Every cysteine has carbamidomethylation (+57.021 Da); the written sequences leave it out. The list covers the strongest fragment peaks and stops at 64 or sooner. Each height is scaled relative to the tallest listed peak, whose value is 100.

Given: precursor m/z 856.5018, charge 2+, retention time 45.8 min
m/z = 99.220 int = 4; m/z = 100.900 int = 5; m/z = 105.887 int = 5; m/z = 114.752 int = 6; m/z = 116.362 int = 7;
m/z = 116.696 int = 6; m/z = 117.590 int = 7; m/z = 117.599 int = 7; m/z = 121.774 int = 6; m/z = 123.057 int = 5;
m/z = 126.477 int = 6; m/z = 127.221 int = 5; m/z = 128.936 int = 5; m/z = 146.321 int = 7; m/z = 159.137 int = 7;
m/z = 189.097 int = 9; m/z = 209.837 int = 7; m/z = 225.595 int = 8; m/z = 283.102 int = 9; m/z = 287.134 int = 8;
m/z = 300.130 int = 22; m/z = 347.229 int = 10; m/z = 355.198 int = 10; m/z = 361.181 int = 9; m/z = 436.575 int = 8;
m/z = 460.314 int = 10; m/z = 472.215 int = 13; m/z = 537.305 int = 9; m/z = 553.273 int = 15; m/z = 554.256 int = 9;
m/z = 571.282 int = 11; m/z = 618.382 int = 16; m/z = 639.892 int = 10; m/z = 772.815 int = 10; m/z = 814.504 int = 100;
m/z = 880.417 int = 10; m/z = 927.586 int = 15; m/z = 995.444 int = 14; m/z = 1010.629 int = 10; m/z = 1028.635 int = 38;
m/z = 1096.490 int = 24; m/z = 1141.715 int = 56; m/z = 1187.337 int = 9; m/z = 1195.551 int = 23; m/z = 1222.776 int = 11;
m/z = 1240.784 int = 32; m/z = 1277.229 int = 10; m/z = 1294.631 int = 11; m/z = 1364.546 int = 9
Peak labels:
460.314  y4
618.382  y6 +GT
814.504  y8 +PV
927.586  y9 +I
1028.635  y10 +T
1141.715  y11 +L
1240.784  y12 +V
287.134  b3 +ATN
472.215  b5 +GQ
571.282  b6 +V
1010.629  y10-H2O
1222.776  y12-H2O
553.273  b6-H2O
554.256  b6-NH3
300.130  int(NGQ)
355.198  int(PVGT)
Matches:
#1 ATNGQVLTIPVGTTVLK, probability 0.99
Formula: C76H134N20O24; Calculated mass: 1710.9880 Da; Explained intensity: 57%; Bonds covered: 8 of 16; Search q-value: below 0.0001; Residues the ladder does not order: A1-N3, G4-Q5, P10-V11, G12-T13, T14-K17

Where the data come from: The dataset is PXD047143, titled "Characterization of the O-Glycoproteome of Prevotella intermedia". Organism: Prevotella intermedia ATCC 25611 = DSM 20706. Sample details: strain: ATCC 25611. The protease used was trypsin. The experiment used Orbitrap Fusion Lumos as its mass spectrometer.